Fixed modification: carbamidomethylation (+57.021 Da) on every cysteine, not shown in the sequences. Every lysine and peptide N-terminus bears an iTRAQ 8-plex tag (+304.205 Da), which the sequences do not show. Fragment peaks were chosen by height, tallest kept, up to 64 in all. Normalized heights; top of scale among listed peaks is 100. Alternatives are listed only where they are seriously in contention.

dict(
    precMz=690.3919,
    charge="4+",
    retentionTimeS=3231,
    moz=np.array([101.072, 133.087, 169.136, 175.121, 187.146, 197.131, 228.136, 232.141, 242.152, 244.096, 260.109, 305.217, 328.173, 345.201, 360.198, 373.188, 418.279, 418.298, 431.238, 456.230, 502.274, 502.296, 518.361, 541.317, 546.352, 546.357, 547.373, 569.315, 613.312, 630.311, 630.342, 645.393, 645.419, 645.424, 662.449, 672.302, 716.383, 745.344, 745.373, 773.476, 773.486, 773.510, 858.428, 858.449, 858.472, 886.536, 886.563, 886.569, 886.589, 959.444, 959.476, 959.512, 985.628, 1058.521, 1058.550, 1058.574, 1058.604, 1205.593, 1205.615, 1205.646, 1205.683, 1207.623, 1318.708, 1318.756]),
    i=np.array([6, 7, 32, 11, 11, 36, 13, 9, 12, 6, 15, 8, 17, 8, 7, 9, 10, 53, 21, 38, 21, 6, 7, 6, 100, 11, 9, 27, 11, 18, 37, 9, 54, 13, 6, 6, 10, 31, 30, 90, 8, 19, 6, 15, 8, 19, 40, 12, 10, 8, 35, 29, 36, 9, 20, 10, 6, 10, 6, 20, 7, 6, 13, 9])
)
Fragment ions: 101.072 is imm Q; 175.121 is y1; 232.141 is y2; 328.173 is int PVM; 360.198 is y3; 373.188 is y7++; 418.298 is b1; 431.238 is y4; 456.230 is int PVMQ; 502.274 is y5; 518.361 is a2; 546.357 is b2; 569.315 is int PVMQL; 613.312 is y6-NH3; 630.342 is y6; 645.424 is b3; 716.383 is int PVMQLF; 745.373 is y7; 773.486 is b4; 858.449 is y8; 886.569 is b5; 959.476 is y9; 985.628 is b6; 1058.550 is y10; 1205.615 is y11; 1318.708 is y12
Best candidate: LQVQLVPVMQLFVTLDQAAQGR, confident, 99%
Mods: only the fixed ones
Formula: C117[13C]7H208N33[15N]O34S
Monoisotopic mass: 2757.5518 Da
Error: -4.8 ppm
Share of listed intensity explained: 41%
Backbone bonds with an ion: 18 of 21
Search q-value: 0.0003
Species: Felis catus
Residues whose order the peaks leave open: P7-Q10

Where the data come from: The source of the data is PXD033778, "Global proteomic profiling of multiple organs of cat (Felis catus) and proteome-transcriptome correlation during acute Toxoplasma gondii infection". Derived from Felis catus. The proteins were cleaved with trypsin. The mass spectrometer used for acquisition was TripleTOF 5600.